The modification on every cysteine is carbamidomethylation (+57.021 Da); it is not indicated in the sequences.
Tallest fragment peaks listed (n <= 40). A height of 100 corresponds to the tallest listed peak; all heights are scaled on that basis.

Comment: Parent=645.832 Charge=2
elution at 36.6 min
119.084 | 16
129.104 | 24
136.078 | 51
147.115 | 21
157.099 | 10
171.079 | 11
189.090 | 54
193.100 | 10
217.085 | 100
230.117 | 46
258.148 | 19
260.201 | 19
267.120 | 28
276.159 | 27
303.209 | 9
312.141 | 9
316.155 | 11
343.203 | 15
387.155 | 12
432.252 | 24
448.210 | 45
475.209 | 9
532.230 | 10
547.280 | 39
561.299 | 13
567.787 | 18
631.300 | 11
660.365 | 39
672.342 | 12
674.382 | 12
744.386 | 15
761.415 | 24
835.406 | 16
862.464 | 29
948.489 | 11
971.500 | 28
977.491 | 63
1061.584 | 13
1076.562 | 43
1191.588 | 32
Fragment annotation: y1 147.115, y4 432.252, y5 547.280, y6 660.365, b6 631.300, b7 744.386, y1-H2O 129.104, y3-H2O 343.203
Best candidate: TETLADLDADVK [uncertain, 50%]; something else [uncertain, 50%]
Precursor neutral mass: 1289.649 Da

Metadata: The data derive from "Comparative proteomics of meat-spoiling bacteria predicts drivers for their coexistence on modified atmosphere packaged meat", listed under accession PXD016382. Sample details: material: bacterial cells; medium: meat simulation medium; time: exponential growth phase. Digested with trypsin. Fragmentation by HCD; spectra measured on Q Exactive HF-X.